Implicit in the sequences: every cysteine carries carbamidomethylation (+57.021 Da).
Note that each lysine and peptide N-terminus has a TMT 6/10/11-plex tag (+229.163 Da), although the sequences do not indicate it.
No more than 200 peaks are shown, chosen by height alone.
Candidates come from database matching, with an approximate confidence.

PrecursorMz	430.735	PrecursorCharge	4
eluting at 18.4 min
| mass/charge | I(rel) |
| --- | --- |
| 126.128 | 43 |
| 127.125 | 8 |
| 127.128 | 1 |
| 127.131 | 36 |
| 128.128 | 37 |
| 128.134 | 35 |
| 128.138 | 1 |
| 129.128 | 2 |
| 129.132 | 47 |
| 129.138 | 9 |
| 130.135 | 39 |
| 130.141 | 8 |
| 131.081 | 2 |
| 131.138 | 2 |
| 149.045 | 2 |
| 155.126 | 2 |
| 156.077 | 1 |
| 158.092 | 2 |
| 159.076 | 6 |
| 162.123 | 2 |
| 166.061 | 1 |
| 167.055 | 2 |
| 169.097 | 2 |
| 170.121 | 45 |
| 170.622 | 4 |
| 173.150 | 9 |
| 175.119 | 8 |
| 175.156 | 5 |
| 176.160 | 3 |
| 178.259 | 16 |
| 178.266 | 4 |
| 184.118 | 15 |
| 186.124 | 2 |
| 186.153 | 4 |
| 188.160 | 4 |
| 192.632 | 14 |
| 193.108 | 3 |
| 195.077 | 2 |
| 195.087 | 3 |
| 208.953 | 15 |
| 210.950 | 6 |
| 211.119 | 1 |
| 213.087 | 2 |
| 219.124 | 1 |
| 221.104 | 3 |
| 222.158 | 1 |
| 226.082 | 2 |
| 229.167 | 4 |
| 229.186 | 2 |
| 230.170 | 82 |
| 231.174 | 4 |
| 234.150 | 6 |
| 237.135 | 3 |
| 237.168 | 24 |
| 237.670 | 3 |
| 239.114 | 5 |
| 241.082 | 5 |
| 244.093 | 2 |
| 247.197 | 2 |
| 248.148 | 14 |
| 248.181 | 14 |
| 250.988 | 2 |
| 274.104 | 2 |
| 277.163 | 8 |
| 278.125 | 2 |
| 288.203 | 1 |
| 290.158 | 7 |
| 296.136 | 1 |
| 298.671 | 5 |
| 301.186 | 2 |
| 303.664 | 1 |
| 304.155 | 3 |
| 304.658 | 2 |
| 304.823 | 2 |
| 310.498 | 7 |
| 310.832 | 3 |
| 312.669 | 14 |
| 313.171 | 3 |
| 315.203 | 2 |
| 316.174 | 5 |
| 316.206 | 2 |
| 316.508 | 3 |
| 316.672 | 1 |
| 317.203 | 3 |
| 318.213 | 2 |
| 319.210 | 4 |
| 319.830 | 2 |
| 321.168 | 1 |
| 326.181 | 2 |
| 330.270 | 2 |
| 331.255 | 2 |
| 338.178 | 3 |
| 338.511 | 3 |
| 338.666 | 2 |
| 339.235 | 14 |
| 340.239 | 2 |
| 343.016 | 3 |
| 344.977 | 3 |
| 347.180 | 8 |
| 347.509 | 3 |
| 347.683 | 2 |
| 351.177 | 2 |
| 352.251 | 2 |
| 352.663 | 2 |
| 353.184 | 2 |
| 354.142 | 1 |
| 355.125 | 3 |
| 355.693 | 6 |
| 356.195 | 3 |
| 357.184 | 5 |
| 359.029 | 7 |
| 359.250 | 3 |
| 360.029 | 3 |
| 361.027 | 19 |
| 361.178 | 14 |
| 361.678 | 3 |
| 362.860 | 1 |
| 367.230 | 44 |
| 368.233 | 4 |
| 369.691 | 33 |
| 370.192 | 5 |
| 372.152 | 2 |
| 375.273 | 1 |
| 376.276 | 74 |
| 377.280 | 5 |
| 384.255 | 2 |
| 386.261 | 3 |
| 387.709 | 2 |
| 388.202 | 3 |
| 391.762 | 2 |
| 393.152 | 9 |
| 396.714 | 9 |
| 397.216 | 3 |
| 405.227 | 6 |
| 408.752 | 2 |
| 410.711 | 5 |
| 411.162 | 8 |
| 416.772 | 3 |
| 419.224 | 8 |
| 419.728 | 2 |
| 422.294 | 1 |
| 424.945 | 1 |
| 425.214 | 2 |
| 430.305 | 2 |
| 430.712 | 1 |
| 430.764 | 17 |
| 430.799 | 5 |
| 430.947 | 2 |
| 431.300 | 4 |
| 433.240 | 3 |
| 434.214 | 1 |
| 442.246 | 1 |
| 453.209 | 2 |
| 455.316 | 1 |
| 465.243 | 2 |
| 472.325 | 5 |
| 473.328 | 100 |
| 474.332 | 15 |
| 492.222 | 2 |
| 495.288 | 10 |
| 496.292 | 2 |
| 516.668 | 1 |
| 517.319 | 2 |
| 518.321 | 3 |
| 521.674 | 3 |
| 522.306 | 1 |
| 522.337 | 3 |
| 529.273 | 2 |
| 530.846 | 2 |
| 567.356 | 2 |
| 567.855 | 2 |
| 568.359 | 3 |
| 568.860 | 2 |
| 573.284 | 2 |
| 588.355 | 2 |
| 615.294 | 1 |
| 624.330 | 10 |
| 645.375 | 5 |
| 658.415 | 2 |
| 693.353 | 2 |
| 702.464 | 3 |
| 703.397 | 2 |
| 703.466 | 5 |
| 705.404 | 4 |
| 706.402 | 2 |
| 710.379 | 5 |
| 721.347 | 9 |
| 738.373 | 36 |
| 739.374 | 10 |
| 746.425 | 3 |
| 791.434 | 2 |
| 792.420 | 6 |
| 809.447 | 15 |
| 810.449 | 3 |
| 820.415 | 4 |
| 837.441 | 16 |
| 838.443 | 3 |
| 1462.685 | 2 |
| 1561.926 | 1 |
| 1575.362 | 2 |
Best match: HQENVHTGDPK 0.99
PTMs: only the fixed ones | Calculated monoisotopic mass: 1718.9106 Da | Explained intensity: 66% | Backbone bonds with an ion: 10 of 10
Fragment annotation: 126.128 = reporter | 127.125 = reporter | 127.128 = reporter | 127.131 = reporter | 128.128 = reporter | 128.134 = reporter | 128.138 = reporter | 129.128 = reporter | 129.132 = reporter | 129.138 = reporter | 130.135 = reporter | 130.141 = reporter | 131.081 = TG-CO internal | 131.138 = reporter | 159.076 = TG internal | 184.118 = b1++ | 211.119 = HT-CO internal | 213.087 = DP internal | 221.104 = HT-H2O internal | 226.082 = EN-H2O internal | 230.170 = whole tag | 231.174 = whole tag isotope | 237.135 = VH internal | 237.168 = y2++ | 237.670 = y2++ isotope | 239.114 = HT internal | 244.093 = EN internal | 248.148 = b2++ | 274.104 = TGD internal | 278.125 = HTG-H2O internal | 296.136 = HTG internal | 303.664 = b3-H2O++ | 304.155 = b3-NH3++ | 304.658 = b3-NH3++ isotope | 312.669 = b3++ | 313.171 = b3++ isotope | 339.235 = a1+ | 340.239 = a1+ isotope | 351.177 = NVH internal | 354.142 = QEN-H2O internal | 359.250 = y1-NH3+ | 361.178 = b4-NH3++ | 361.678 = b4-NH3++ isotope | 367.230 = b1+ | 368.233 = b1+ isotope | 369.691 = b4++ | 370.192 = b4++ isotope | 372.152 = QEN internal | 376.276 = y1+ | 377.280 = y1+ isotope | 410.711 = b5-NH3++ | 411.162 = HTGD internal | 419.224 = b5++ | 419.728 = b5++ isotope | 433.240 = y6-H2O++ | 442.246 = y6++ | 455.316 = y2-H2O+ | 473.328 = y2+ | 474.332 = y2+ isotope | 495.288 = b2+ | 496.292 = b2+ isotope | 529.273 = b7-H2O++ | 588.355 = y3+ | 615.294 = b9-H2O++ | 624.330 = b3+ | 645.375 = y4+ | 710.379 = a4+ | 721.347 = b4-NH3+ | 738.373 = b4+ | 739.374 = b4+ isotope | 746.425 = y5+ | 809.447 = a5+ | 810.449 = a5+ isotope | 820.415 = b5-NH3+ | 837.441 = b5+ | 838.443 = b5+ isotope

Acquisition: The sample material stems from Cricetulus griseus. Sample details: tmt channels: CHO-K1-IgG cells, CHL-YN-IgG cells, lung tissue (triplicates); fraction: 24. Proteolytic enzyme: trypsin. Fragment spectra were generated by HCD and measured on Orbitrap Fusion Lumos.